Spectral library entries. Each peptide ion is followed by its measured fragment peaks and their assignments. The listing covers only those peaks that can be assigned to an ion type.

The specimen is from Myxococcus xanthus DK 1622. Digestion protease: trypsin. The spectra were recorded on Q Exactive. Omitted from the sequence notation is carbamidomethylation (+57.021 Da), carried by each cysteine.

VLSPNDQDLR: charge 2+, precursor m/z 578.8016
86.097:62.3 = imm(L/I),
87.056:6.3 = imm(N),
157.097:14.5 = int(SP-CO),
167.082:4.0 = int(SP-H2O),
175.119:20.1 = y1,
184.108:4.2 = int(PN-CO),
185.092:7.5 = int(SP),
185.165:100.0 = a2,
201.124:12.1 = int(LS),
212.103:8.5 = int(PN),
213.160:75.6 = b2,
288.203:76.6 = y2,
300.192:13.2 = b3,
327.130:4.6 = int(PND),
403.229:6.0 = y3,
420.696:11.9 = y7-NH3^2,
429.210:65.3 = y7^2,
463.720:8.6 = y8-H2O^2,
472.725:24.4 = y8^2,
531.289:18.4 = y4,
570.215:13.7 = int(PNDQD),
646.317:16.1 = y5,
743.337:6.0 = y6-NH3,
760.359:28.2 = y6,
857.412:64.2 = y7,
944.444:71.0 = y8,
1057.532:5.7 = y9
Confidence: 0.99

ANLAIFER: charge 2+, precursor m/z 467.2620
84.045:3.4 = imm(E-H2O),
86.097:100.0 = imm(L/I),
102.056:4.2 = imm(E),
120.081:16.5 = imm(F),
157.134:5.6 = int(LA-CO),
158.092:4.6 = a2,
169.061:9.0 = b2-NH3,
175.119:17.7 = y1,
185.129:4.0 = int(LA),
186.087:33.5 = b2,
299.172:7.4 = b3,
434.202:2.9 = y3-NH3,
451.230:9.0 = y3,
564.315:20.1 = y4,
635.351:19.6 = y5,
748.435:8.9 = y6
Confidence: 0.99

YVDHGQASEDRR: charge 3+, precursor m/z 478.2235
110.072:19.0 = imm(H),
112.087:3.9 = imm(R-NH3),
136.076:100.0 = imm(Y),
166.114:19.8 = y2^2,
175.119:17.2 = y1,
186.087:2.7 = int(GQ),
195.088:3.5 = int(HG),
223.627:9.7 = y3^2,
225.098:5.4 = int(DH-CO),
235.144:47.9 = a2,
253.093:14.6 = int(DH),
263.138:4.3 = b2,
310.114:2.5 = int(DHG),
313.210:2.8 = y2-H2O,
314.191:2.6 = y2-NH3,
331.220:13.6 = y2,
352.504:13.3 = y9^3,
390.846:8.9 = y10^3,
423.868:5.6 = y11^3,
459.723:28.3 = y8^2,
472.546:3.4 = p-NH3^3,
519.247:6.2 = y9-H2O^2,
519.742:8.2 = y9-NH3^2,
528.253:51.2 = y9^2,
576.760:5.0 = y10-H2O^2,
577.255:6.6 = y10-NH3^2,
585.766:25.7 = y10^2,
635.299:9.6 = y11^2,
716.332:2.5 = y6-NH3,
901.409:3.5 = y8-NH3
Confidence: 0.99

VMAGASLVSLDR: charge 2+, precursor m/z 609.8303
86.097:100.0 = imm(L/I),
104.053:11.9 = imm(M),
175.119:26.9 = y1,
203.121:53.9 = a2,
231.116:25.3 = b2,
490.263:10.4 = y4,
589.328:11.7 = y5,
789.445:18.7 = y7,
917.505:24.3 = y9,
988.542:46.7 = y10
Confidence: 0.99